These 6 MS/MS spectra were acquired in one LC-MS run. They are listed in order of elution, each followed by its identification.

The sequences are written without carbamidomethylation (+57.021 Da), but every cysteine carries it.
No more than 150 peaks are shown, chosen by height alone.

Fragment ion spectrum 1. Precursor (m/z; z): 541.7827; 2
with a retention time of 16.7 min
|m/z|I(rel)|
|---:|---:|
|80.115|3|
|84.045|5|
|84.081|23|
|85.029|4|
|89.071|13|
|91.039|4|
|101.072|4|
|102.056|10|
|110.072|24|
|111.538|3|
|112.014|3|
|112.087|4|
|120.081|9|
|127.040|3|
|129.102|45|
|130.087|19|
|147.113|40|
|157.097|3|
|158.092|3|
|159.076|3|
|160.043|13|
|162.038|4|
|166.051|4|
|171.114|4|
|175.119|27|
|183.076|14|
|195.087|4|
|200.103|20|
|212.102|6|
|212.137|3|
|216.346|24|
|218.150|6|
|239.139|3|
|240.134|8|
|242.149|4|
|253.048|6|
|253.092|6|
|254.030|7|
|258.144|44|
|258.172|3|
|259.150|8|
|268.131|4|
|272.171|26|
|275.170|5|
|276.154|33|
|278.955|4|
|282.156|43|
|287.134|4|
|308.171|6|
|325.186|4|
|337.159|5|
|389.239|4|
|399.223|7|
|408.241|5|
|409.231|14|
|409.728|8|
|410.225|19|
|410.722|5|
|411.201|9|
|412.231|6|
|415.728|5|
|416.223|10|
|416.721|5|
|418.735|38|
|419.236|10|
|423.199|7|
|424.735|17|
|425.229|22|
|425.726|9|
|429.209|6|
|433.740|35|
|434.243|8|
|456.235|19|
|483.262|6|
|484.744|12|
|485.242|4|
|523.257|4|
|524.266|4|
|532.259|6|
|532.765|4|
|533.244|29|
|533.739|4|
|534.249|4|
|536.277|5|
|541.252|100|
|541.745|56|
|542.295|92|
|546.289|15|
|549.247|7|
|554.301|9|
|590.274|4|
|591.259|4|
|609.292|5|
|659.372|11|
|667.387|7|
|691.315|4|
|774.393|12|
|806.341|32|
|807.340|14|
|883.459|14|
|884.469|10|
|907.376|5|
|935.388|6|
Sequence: AQSELAAHQK
Assignment confidence: firm, 99%
Calculated monoisotopic mass: 1081.5516 Da | Backbone bonds with an ion: 8 of 9 | Source protein: Proteasome subunit alpha type-1 (Psma1, Q9R1P4) | Residues: 52-61
Fragment assignments: 129.102 -> y1-18; 258.144 -> y2-17; 147.113 -> y1; 110.072 -> imm(H); 84.081 -> imm(K-17); 200.103 -> b2; 130.087 -> y1-17; 183.076 -> b2-17; 883.459 -> y8; 884.469 -> y8 iso1; 102.056 -> imm(E); 554.301 -> y5; 259.150 -> y2-17 iso1; 667.387 -> y6; 412.231 -> y3; 483.262 -> y4; 337.159 -> int AHQ; 275.170 -> y2; 84.045 -> imm(E-18); 287.134 -> b3; 101.072 -> imm(Q)

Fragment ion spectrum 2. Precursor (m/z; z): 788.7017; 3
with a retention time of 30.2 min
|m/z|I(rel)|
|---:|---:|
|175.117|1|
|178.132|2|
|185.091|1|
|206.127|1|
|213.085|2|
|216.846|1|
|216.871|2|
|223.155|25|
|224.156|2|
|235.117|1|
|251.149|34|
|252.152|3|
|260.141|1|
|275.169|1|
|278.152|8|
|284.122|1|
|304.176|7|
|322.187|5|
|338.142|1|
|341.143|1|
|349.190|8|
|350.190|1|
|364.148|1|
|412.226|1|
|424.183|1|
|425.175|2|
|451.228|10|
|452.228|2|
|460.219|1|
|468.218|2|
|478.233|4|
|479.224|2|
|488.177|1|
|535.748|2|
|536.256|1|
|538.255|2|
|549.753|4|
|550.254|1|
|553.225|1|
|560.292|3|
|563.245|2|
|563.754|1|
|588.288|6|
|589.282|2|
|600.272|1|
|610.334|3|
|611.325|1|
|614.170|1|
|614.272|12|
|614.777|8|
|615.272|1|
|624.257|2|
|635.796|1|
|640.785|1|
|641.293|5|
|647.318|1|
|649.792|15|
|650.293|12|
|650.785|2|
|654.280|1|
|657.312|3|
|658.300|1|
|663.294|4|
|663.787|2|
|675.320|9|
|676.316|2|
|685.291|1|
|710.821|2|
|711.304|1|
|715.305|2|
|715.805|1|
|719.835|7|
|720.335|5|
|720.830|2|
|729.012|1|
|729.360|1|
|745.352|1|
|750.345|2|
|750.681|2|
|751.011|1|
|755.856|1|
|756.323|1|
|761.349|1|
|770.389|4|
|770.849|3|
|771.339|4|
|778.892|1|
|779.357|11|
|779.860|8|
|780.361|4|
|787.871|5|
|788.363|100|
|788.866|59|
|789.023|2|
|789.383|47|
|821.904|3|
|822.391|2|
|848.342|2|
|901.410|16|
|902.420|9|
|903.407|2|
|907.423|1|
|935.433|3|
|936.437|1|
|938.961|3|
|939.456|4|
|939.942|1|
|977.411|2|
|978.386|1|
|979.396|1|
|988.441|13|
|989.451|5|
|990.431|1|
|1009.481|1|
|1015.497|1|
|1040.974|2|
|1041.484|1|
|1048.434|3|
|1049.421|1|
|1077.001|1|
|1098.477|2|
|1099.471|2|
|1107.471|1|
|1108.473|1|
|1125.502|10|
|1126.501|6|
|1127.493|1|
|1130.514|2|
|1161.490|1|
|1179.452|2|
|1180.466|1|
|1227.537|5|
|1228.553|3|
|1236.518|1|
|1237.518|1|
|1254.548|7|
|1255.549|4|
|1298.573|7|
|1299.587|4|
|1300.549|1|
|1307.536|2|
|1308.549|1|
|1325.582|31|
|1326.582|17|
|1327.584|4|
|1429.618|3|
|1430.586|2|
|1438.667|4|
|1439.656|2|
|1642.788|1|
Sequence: DPAGM(ox)PHPETGKDLYEPTHGAK
Assignment confidence: good, 90%
Calculated monoisotopic mass: 2363.0852 Da | Backbone bonds with an ion: 8 of 21 | Source protein: Bifunctional 3'-phosphoadenosine 5'-phosphosulfate synthase 1 (Papss1, Q60967) | Residues: 523-544
Fragment assignments: 939.456 -> y17^2+ iso1; 821.904 -> y15^2+; 938.961 -> y17^2+; 213.085 -> b2; 1040.974 -> y19^2+; 341.143 -> b4; 488.177 -> b5; 1049.421 -> b10; 284.122 -> b3; 1041.484 -> y19^2+ iso1; 412.226 -> y4; 185.091 -> a2; 275.169 -> y3; 1642.788 -> y15

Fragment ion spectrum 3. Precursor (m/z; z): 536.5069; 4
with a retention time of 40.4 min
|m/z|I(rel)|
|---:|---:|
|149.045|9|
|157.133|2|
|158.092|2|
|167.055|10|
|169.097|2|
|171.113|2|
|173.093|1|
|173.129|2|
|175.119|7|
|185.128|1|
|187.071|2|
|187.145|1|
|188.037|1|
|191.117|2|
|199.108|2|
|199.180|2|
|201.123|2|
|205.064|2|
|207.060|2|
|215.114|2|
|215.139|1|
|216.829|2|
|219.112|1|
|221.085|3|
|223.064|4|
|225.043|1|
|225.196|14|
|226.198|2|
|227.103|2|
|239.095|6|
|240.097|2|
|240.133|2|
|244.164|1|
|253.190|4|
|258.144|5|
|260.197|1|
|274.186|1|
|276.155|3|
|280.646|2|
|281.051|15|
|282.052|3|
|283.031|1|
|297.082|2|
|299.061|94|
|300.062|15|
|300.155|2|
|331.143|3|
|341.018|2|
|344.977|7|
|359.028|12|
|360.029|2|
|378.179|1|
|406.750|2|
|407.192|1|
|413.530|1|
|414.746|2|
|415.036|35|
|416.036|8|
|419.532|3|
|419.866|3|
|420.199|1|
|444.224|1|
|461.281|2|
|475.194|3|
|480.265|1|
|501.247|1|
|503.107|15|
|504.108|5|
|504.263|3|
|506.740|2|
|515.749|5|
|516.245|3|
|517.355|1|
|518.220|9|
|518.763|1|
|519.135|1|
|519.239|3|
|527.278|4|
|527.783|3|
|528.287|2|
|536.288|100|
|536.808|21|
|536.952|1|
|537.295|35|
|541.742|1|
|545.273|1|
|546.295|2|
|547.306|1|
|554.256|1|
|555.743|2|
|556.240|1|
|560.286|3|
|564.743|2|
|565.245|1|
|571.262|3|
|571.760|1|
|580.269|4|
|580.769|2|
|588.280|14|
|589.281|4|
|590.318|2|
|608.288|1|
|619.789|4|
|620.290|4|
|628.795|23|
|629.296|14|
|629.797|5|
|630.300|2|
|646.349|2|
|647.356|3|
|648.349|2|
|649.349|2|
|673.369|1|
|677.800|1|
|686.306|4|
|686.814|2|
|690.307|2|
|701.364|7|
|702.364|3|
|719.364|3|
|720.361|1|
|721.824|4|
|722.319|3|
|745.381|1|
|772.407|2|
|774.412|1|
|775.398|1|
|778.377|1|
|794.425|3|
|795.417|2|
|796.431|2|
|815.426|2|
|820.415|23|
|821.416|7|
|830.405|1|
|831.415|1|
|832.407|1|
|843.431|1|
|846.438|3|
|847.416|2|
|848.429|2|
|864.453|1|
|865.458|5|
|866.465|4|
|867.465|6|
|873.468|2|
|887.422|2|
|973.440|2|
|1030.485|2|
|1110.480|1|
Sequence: KECGILADPEGPFRECHK
Assignment confidence: good, 90%
Calculated monoisotopic mass: 2141.9986 Da | Backbone bonds with an ion: 8 of 17 | Source protein: Mucin-2 (Fcgbp, E9Q9C6) | Residues: 647-664
Fragment assignments: 628.795 -> y10^2+; 588.280 -> b5; 629.296 -> y10^2+ iso1; 701.364 -> b6; 515.749 -> y8^2+; 629.797 -> y10^2+ iso2; 258.144 -> b2; 580.269 -> y9^2+; 620.290 -> y10-17^2+; 619.789 -> y10-18^2+; 589.281 -> b5 iso1; 686.306 -> y11^2+; 721.824 -> y12^2+; 519.239 -> y13^3+; 419.532 -> y10^3+; 475.194 -> b4; 702.364 -> b6 iso1; 419.866 -> y10^3+ iso1; 560.286 -> a5; 571.262 -> b5-17; 686.814 -> y11^2+ iso1; 1030.485 -> y8; 772.407 -> b7; 630.300 -> y10^2+ iso3; 506.740 -> y8-18^2+; 887.422 -> b8; 580.769 -> y9^2+ iso1; 240.133 -> b2-18; 778.377 -> y13^2+; 673.369 -> a6; 444.224 -> b8^2+; 677.800 -> y11-17^2+; 420.199 -> y10^3+ iso2

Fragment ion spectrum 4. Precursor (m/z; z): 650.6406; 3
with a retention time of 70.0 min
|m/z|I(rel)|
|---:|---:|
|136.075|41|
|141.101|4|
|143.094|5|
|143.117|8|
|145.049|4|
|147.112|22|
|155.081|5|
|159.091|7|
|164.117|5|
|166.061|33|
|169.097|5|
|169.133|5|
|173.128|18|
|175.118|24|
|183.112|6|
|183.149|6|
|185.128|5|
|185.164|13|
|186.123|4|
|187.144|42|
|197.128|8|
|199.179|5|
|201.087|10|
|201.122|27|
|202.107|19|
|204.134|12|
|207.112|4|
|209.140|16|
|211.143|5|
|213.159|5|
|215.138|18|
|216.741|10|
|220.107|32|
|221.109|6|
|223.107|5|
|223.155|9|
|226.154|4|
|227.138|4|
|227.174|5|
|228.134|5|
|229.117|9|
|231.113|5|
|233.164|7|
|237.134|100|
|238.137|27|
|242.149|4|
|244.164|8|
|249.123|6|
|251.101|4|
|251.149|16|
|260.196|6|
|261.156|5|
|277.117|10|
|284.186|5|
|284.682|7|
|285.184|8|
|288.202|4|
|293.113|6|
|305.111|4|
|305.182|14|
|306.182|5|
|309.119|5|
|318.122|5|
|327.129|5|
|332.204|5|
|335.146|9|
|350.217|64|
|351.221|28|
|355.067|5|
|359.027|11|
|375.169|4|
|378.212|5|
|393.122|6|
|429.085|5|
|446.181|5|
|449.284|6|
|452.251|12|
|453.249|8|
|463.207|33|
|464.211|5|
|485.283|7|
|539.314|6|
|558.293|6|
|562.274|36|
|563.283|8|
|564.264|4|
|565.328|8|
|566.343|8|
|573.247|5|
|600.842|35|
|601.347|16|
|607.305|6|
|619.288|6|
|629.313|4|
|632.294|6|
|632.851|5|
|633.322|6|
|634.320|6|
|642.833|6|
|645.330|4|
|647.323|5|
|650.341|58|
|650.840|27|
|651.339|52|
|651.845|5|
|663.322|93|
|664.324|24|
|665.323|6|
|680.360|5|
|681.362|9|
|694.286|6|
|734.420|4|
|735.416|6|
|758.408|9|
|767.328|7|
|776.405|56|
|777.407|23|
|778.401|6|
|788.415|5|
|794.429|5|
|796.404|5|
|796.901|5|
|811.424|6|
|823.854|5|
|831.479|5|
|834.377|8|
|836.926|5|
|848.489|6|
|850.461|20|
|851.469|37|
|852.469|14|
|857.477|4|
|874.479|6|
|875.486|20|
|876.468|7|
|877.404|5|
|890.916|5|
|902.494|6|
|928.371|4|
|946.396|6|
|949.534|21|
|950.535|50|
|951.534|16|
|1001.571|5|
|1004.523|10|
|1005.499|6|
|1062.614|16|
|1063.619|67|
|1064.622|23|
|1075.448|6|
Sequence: TLCSYSYAEVLTVQCR
Assignment confidence: firm, 99%
Calculated monoisotopic mass: 1948.9023 Da | Backbone bonds with an ion: 10 of 15 | Source protein: Myosin XVB (Myo15b, I7HPW8) | Residues: 2377-2392
Fragment assignments: 663.322 -> y5; 776.405 -> y6; 187.144 -> a2; 136.075 -> imm(Y); 562.274 -> y4; 463.207 -> y3; 664.324 -> y5 iso1; 175.118 -> y1; 777.407 -> y6 iso1; 215.138 -> b2; 1004.523 -> y8; 335.146 -> y2; 197.128 -> b2-18; 1075.448 -> b9; 694.286 -> b6-18; 665.323 -> y5 iso2; 946.396 -> b8; 446.181 -> y3-17; 318.122 -> y2-17; 464.211 -> y3 iso1; 375.169 -> b3
Probably co-isolated: VHLVGIDIFTGK, 2+, precursor 649.88. Ions: 147.112 -> y1; 204.134 -> y2; 237.134 -> b2; 305.182 -> y3; 350.217 -> b3; 449.284 -> b4; 452.251 -> y4; 565.328 -> y5; 680.360 -> y6; 734.420 -> b7; 850.461 -> y8; 949.534 -> y9; 1062.614 -> y10

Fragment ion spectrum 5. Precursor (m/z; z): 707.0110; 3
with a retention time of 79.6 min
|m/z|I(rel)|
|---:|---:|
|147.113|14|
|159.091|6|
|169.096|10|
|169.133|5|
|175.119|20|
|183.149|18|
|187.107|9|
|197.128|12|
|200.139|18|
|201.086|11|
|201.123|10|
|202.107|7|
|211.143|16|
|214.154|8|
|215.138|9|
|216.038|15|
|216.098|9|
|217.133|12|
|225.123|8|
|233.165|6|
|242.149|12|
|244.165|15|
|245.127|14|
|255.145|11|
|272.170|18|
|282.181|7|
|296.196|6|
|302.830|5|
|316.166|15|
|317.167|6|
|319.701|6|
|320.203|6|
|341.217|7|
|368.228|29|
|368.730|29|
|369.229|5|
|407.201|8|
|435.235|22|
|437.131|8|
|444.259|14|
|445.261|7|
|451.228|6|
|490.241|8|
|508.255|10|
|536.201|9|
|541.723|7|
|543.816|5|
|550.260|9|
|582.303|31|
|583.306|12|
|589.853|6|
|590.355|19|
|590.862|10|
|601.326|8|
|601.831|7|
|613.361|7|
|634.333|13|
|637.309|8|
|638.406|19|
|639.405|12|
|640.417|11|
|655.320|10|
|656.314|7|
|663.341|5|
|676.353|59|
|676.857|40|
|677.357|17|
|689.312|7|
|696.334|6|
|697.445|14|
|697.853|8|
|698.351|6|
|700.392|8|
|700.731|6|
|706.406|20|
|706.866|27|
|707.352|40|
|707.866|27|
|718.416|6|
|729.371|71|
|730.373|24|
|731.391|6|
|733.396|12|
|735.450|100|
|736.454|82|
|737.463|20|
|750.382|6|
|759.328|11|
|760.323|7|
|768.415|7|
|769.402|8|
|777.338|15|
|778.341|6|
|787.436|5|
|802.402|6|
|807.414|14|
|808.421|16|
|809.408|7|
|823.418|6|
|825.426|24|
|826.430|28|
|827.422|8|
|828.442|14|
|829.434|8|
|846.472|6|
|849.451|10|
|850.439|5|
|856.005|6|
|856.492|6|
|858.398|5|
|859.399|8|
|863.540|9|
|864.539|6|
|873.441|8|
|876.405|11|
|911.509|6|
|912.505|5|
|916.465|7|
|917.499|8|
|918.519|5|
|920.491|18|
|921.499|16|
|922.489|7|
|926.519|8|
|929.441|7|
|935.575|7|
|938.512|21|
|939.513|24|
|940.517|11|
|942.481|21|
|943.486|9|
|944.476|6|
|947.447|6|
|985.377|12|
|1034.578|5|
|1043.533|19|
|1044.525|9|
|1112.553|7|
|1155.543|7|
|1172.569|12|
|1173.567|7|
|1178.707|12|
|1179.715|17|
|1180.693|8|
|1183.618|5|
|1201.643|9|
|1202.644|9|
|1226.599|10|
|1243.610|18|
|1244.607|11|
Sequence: QLVSSM(ox)DVAETNVFFYPR
Assignment confidence: firm, 99%
Calculated monoisotopic mass: 2118.0092 Da | Backbone bonds with an ion: 13 of 17 | Source protein: SEC24 homolog C, COPII coat complex component (Sec24c, G3X972) | Residues: 935-952
Fragment assignments: 729.371 -> y5; 582.303 -> y4; 730.373 -> y5 iso1; 435.235 -> y3; 942.481 -> y7; 175.119 -> y1; 1043.533 -> y8; 272.170 -> y2; 1243.610 -> y10; 777.338 -> b7; 828.442 -> y6; 583.306 -> y4 iso1; 242.149 -> b2; 1172.569 -> y9; 759.328 -> b7-18; 1244.607 -> y10 iso1; 876.405 -> b8; 255.145 -> y2-17; 508.255 -> int NVFF; 943.486 -> y7 iso1; 214.154 -> a2; 437.131 -> int SSM(ox)D; 225.123 -> b2-17; 1173.567 -> y9 iso1; 341.217 -> b3; 1155.543 -> y9-17; 929.441 -> b9-18; 778.341 -> b7 iso1; 947.447 -> b9; 858.398 -> b8-18

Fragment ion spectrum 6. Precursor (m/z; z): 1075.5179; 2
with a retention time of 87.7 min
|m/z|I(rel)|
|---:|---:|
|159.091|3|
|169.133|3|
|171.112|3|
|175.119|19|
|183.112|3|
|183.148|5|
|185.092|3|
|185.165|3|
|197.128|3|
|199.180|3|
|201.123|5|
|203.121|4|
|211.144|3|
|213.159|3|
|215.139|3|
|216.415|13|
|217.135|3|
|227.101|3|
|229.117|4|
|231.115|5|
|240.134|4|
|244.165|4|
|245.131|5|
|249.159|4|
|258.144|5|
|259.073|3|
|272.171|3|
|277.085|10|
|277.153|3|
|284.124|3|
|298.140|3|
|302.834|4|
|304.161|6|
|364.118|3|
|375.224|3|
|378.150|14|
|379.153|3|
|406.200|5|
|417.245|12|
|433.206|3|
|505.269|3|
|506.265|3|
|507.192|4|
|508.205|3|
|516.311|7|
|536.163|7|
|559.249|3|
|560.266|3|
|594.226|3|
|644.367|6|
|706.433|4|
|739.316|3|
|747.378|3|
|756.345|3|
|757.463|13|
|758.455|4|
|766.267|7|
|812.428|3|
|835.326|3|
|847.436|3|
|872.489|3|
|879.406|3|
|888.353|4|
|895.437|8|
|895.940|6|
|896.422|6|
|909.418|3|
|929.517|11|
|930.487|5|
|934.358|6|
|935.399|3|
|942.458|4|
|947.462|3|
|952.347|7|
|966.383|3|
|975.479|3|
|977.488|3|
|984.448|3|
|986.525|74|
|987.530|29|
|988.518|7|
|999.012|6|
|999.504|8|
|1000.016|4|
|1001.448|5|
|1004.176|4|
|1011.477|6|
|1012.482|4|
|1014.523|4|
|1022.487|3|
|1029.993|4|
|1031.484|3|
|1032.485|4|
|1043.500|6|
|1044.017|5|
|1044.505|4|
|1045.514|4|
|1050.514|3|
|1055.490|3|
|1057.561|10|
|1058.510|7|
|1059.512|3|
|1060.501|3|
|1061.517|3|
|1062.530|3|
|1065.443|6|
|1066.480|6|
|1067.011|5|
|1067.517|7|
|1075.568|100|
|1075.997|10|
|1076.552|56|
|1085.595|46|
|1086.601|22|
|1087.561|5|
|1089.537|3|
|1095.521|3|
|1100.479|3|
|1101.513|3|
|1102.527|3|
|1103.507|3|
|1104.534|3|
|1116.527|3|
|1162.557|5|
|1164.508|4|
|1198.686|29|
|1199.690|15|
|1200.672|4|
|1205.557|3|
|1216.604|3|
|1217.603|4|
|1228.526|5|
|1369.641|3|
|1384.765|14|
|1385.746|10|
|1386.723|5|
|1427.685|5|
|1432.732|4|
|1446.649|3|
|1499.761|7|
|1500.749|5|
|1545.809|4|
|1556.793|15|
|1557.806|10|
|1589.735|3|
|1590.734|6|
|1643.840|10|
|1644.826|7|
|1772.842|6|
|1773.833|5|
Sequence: MVM(ox)ESGDWLVGGDLQVLER
Assignment confidence: good, 95%
Other possibilities: M(ox)VMESGDWLVGGDLQVLER - speculative, 5%
Localization is not certain.
Calculated monoisotopic mass: 2149.0184 Da | Backbone bonds with an ion: 17 of 18
Fragment assignments for the first candidate: 986.525 -> y9; 1085.595 -> y10; 1198.686 -> y11; 987.530 -> y9 iso1; 1086.601 -> y10 iso1; 175.119 -> y1; 1556.793 -> y14; 1199.690 -> y11 iso1; 1384.765 -> y12; 378.150 -> b3; 757.463 -> y6; 417.245 -> y3; 929.517 -> y8; 277.085 -> int M(ox)E; 1643.840 -> y15; 1557.806 -> y14 iso1; 952.347 -> b8; 516.311 -> y4; 1499.761 -> y13; 766.267 -> b7; 1067.517 -> prec-17^2+ iso1; 644.367 -> y5; 304.161 -> y2; 1065.443 -> b9; 934.358 -> b8-18; 231.115 -> b2; 201.123 -> int DL-28; 1067.011 -> prec-17^2+; 507.192 -> b4; 888.353 -> b8-64; 203.121 -> a2; 1164.508 -> b10; 229.117 -> int DL; 364.118 -> int M(ox)ES; 213.159 -> int LV; 159.091 -> imm(W); 185.165 -> int LV-28; 379.153 -> b3 iso1; 594.226 -> b5; 872.489 -> y7; 259.073 -> int M(ox)E-18

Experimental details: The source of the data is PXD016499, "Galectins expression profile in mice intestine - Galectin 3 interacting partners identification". This sample is of Mus musculus origin. The study asks whether glycolipid- and galectin-driven (GL-Lect) endocytosis operates in mouse intestinal enterocytes. Galectins in jejunum enterocyte lysates were enriched with lactose beads and identified by MS. His-tagged galectin-3 bound to jejunum (versus PBS alone) was pulled down with Ni-NTA to identify its binding partners. Sample conditions: strain: C57BL/6; material: jejunum enterocytes. Protease: trypsin. The fragments were produced by HCD.